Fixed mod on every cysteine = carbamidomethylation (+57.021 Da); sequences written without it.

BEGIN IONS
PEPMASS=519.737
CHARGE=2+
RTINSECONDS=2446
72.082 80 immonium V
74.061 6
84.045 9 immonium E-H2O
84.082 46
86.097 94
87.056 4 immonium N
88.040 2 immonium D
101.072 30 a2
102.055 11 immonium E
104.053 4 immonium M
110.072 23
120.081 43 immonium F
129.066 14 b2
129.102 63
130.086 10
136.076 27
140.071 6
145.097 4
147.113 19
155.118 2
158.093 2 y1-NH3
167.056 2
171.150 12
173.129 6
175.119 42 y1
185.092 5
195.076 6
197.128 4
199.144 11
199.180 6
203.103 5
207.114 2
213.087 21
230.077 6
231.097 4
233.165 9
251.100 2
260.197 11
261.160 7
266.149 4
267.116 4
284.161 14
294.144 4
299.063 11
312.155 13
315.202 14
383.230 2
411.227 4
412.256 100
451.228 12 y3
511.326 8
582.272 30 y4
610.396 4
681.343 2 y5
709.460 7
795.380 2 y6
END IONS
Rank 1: GADNVMFER
Est. probability: 99%
Alternative assignments: none found
Modifications: none
Chemical formula: C43H67N13O15S
Intensity explained: 32%
Bonds covered: 6 of 8
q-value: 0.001
Observed mass: 1037.459 Da
Order not fixed by the main ion series: G1-A2, F7-E8
Another precursor seems to contribute: ETVVVVPPAK (2+), giving 147.11 is y1 | 231.10 is b2 | 315.20 is y3 | 412.26 is y4 | 511.33 is y5 | 610.40 is y6 | 709.46 is y7

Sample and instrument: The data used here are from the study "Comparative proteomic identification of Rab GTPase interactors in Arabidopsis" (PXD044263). The sample was prepared from Arabidopsis thaliana. The sample: strain: Col-0; material: roots; treatment: naphthyl acetic acid; dose: 5 µM; time: 3 days after treatment (17 days growth); medium: 0.3x Murashige and Skoog, 1% sucrose, liquid; extract: anti-GFP co-immunoprecipitation of crosslinked microsomes. The protease here was trypsin. Which instrument? Q Exactive.